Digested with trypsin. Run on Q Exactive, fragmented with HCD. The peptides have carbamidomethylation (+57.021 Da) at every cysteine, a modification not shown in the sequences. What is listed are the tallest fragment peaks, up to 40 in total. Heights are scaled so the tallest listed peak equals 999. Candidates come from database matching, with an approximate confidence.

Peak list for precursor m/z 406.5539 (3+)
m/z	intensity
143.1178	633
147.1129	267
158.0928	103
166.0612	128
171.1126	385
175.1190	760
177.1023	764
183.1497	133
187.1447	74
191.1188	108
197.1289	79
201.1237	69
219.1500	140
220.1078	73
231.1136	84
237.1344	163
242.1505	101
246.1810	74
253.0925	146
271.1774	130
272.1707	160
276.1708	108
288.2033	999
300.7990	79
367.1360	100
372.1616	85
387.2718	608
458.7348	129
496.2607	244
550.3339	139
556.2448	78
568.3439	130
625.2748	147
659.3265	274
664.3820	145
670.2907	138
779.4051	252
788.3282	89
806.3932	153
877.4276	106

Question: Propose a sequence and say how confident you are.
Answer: GIVAAFYSHPR [0.99]

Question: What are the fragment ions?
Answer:
- 175.1190: y1
- 272.1707: y2
- 496.2607: y4
- 659.3265: y5
- 806.3932: y6
- 877.4276: y7
- 171.1126: b2
- 158.0928: y1-17
- 143.1178: a2
- 242.1505: VAA internal

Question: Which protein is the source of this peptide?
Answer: Phosphatidylinositol-glycan-specific phospholipase D (Gpld1, Q8R2H5), residues 546 to 556.